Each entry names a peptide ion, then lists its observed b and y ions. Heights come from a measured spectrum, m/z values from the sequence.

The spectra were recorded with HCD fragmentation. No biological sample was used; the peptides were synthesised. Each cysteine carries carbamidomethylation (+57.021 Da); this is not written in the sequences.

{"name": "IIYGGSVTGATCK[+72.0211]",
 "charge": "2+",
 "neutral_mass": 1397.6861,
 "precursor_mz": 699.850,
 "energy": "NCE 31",
 "mz_array": [227.18, 390.24, 447.26, 586.77, 608.27, 690.38, 791.43, 952.44, 1009.46, 1172.53, 1180.57],
 "intensity_array": [100, 2, 6, 5, 12, 2, 1, 12, 44, 1, 4],
 "annotation": ["b2", "b3", "b4", "y11^2+", "y5", "b7", "b8", "y9", "y10", "y11", "b12"]}

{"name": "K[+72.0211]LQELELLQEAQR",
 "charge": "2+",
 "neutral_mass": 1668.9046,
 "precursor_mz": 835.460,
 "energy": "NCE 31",
 "mz_array": [175.12, 303.18, 314.21, 372.70, 374.21, 429.25, 442.27, 503.26, 520.31, 571.31, 631.32, 684.39, 744.40, 813.44, 857.48, 926.52, 986.53, 1039.60, 1099.61, 1228.65, 1356.71, 1469.80, 1495.80],
 "intensity_array": [26, 16, 71, 2, 36, 1, 56, 29, 1, 33, 64, 10, 61, 8, 58, 6, 100, 3, 63, 64, 69, 8, 1],
 "annotation": ["y1", "y2", "b2", "y6^2+", "y3", "y7^2+", "b3", "y4", "b8^2+", "b4", "y5", "b5", "y6", "b6", "y7", "b7", "y8", "b8", "y9", "y10", "y11", "y12", "b12"]}

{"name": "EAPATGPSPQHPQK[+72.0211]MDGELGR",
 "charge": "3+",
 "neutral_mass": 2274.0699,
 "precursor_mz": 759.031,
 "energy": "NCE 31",
 "mz_array": [175.12, 201.09, 232.14, 298.14, 345.22, 369.18, 470.22, 527.25, 531.29, 553.27, 601.80, 670.32, 734.35, 777.36, 782.88, 826.40, 874.92, 903.43, 936.44, 953.96, 977.47, 989.48, 1038.00, 1073.50, 1073.52, 1105.53, 1170.55, 1202.58, 1339.64],
 "intensity_array": [83, 12, 2, 11, 5, 4, 5, 2, 56, 4, 33, 18, 2, 3, 64, 9, 40, 100, 3, 39, 7, 29, 10, 3, 3, 1, 4, 36, 7],
 "annotation": ["y1", "b2", "y2", "b3", "y3", "b4", "b5", "b6", "y5", "y9^2+", "y10^2+", "y11^2+", "y12^2+", "y7", "y13^2+", "y14^2+", "y15^2+", "y16^2+", "b10", "y17^2+", "y8", "y18^2+", "y19^2+", "b11", "y20^2+", "y9", "b12", "y10", "y11"]}

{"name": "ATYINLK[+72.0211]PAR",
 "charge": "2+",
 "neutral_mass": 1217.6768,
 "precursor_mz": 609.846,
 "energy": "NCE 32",
 "mz_array": [173.09, 175.12, 328.71, 336.16, 343.21, 385.73, 442.27, 449.24, 543.32, 563.28, 656.41, 676.37, 770.45, 883.54, 1046.60],
 "intensity_array": [25, 33, 1, 15, 53, 4, 1, 5, 46, 1, 31, 2, 100, 41, 14],
 "annotation": ["b2", "y1", "y5^2+", "b3", "y3", "y6^2+", "y7^2+", "b4", "y4", "b5", "y5", "b6", "y6", "y7", "y8"]}

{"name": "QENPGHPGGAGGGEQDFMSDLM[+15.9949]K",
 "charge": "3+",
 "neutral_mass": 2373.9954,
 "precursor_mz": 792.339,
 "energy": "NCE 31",
 "mz_array": [147.11, 258.11, 294.15, 372.15, 407.23, 409.18, 501.72, 501.72, 522.26, 526.23, 558.74, 565.75, 609.29, 663.28, 740.33, 817.36, 856.87, 874.38, 883.86, 887.40, 925.40, 945.42, 1002.43, 1002.43, 1002.44, 1041.43, 1059.45, 1059.46, 1114.95, 1130.49, 1316.55, 1558.65, 1712.73],
 "intensity_array": [84, 60, 92, 19, 79, 4, 15, 15, 37, 11, 3, 20, 100, 33, 49, 3, 59, 30, 3, 52, 11, 7, 99, 99, 99, 9, 14, 14, 7, 16, 2, 3, 4],
 "annotation": ["y1", "b2", "y2", "b3", "y3", "b8^2+", "y8^2+", "b11^2+", "y4", "b5", "b13^2+", "y9^2+", "y5", "b6", "y6", "b8", "y17^2+", "b9", "b18^2+", "y7", "y18^2+", "b10", "y8", "y20^2+", "b11", "b21^2+", "y21^2+", "b12", "b22^2+", "y9", "y11", "y15", "y17"]}

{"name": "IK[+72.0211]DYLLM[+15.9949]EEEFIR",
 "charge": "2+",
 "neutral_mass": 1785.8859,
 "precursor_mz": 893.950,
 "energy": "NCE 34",
 "mz_array": [175.12, 288.20, 314.21, 429.23, 435.27, 564.31, 592.30, 693.36, 822.40, 969.43, 1082.52, 1195.60, 1358.67, 1473.69],
 "intensity_array": [100, 31, 54, 52, 12, 26, 12, 16, 47, 28, 38, 16, 15, 28],
 "annotation": ["y1", "y2", "b2", "b3", "y3", "y4", "b4", "y5", "y6", "y7", "y8", "y9", "y10", "y11"]}

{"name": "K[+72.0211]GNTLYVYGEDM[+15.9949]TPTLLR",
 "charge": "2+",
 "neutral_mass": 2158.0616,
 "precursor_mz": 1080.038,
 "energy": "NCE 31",
 "mz_array": [175.12, 258.14, 288.20, 372.19, 401.29, 473.24, 586.32, 599.39, 656.32, 656.81, 700.44, 705.85, 749.38, 847.47, 894.45, 936.44, 951.47, 962.50, 1091.54, 1148.56, 1197.58, 1311.62, 1410.69, 1573.76, 1686.84, 1901.93],
 "intensity_array": [47, 25, 10, 52, 4, 53, 37, 50, 7, 2, 3, 11, 19, 30, 6, 5, 6, 36, 17, 100, 3, 57, 67, 43, 14, 8],
 "annotation": ["y1", "b2", "y2", "b3", "y3", "b4", "b5", "y5", "y11^2+", "b11^2+", "y6", "y12^2+", "b6", "y7", "y15^2+", "b16^2+", "y16^2+", "y8", "y9", "y10", "b10", "y11", "y12", "y13", "y14", "y16"]}